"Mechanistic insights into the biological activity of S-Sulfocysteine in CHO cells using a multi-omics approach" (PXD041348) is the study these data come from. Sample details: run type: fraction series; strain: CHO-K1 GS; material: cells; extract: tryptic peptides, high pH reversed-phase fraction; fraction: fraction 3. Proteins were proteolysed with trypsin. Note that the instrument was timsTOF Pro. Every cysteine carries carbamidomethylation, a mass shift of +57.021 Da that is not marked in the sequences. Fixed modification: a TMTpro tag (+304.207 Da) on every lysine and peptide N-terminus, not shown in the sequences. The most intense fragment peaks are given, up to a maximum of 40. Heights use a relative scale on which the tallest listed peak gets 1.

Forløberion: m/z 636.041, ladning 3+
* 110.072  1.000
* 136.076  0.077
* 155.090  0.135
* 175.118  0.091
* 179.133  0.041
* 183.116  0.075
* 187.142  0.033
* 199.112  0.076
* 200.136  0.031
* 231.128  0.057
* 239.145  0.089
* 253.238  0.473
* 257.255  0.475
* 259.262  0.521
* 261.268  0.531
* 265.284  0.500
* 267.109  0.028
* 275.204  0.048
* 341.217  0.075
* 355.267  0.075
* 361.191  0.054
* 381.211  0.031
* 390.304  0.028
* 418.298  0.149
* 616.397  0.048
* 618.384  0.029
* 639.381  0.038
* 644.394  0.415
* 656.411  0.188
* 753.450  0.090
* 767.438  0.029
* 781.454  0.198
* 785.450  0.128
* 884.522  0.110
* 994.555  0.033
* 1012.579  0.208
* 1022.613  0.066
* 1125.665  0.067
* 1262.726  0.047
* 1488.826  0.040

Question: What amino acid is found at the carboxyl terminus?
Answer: R = arginine.

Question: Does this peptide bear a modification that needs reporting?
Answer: No, there is none to report.

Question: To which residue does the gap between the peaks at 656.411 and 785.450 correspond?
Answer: A residue mass of 129.043, that of glutamate (E), matches the observed gap of 129.039.

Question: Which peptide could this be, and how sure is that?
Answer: LPEHLQVEGPTLLR [confident]

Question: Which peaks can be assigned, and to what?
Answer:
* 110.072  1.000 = H immonium
* 136.076  0.077 = unassigned
* 155.090  0.135 = unassigned
* 175.118  0.091 = y1
* 179.133  0.041 = unassigned
* 183.116  0.075 = unassigned
* 187.142  0.033 = unassigned
* 199.112  0.076 = unassigned
* 200.136  0.031 = unassigned
* 231.128  0.057 = unassigned
* 239.145  0.089 = unassigned
* 253.238  0.473 = unassigned
* 257.255  0.475 = unassigned
* 259.262  0.521 = unassigned
* 261.268  0.531 = unassigned
* 265.284  0.500 = unassigned
* 267.109  0.028 = int(EH)
* 275.204  0.048 = unassigned
* 341.217  0.075 = int(LQV)
* 355.267  0.075 = unassigned
* 361.191  0.054 = unassigned
* 381.211  0.031 = unassigned
* 390.304  0.028 = a1
* 418.298  0.149 = b1
* 616.397  0.048 = a3
* 618.384  0.029 = unassigned
* 639.381  0.038 = y6-NH3
* 644.394  0.415 = b3
* 656.411  0.188 = y6
* 753.450  0.090 = unassigned
* 767.438  0.029 = y7-H2O
* 781.454  0.198 = b4
* 785.450  0.128 = y7
* 884.522  0.110 = y8
* 994.555  0.033 = unassigned
* 1012.579  0.208 = y9
* 1022.613  0.066 = unassigned
* 1125.665  0.067 = y10
* 1262.726  0.047 = y11
* 1488.826  0.040 = y13